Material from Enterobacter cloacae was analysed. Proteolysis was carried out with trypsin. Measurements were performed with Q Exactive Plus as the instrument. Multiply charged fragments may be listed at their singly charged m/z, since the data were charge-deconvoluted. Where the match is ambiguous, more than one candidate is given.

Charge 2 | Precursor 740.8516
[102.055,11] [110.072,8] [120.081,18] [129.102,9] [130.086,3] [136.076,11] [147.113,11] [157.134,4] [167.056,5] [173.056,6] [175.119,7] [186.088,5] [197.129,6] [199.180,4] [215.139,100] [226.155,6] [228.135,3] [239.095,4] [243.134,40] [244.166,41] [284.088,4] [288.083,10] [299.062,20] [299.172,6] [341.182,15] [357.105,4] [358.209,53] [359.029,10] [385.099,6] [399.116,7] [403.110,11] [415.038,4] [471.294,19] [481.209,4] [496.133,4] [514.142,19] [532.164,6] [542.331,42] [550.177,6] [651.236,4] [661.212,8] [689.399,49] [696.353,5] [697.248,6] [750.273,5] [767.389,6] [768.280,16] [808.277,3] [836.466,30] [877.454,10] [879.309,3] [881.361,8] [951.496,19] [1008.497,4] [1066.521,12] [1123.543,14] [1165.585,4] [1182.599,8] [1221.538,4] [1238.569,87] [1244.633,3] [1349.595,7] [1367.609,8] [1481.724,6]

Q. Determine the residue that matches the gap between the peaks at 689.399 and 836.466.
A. Measured gap 147.067 versus residue mass 147.068: a match to phenylalanine (F).

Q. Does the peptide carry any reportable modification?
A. Yes, it has deamidation on N3.

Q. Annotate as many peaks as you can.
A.
m/z 102.055: imm(E)
m/z 120.081: imm(F)
m/z 129.102: y1-H2O
m/z 130.086: y1-NH3
m/z 147.113: y1
m/z 173.056: internal N(+0.98)G
m/z 215.139: a2
m/z 226.155: y2-H2O
m/z 228.135: internal IN
m/z 243.134: b2
m/z 244.166: y2
m/z 288.083: internal N(+0.98)GD
m/z 299.172: internal AIN
m/z 341.182: y3-NH3
m/z 358.209: y3
m/z 403.110: internal N(+0.98)GDD
m/z 471.294: y4
m/z 481.209: internal DFFA
m/z 542.331: y5
m/z 689.399: y6
m/z 836.466: y7
m/z 951.496: y8
m/z 1066.521: y9
m/z 1123.543: y10
m/z 1221.538: y11-NH3
m/z 1238.569: y11
m/z 1349.595: y12-H2O
m/z 1367.609: y12

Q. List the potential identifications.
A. LEN(+0.98)GDDFFAINPK
Chance of being right: 99%

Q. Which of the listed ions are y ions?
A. y1, y2, y3, y4, y5, y6, y7, y8, y9, y10, y11 and y12.

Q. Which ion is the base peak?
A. Ion: a2. m/z: 215.139. Corresponds to the first 2 residues (LE), charge 1+, minus CO.

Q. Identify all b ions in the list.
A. b2.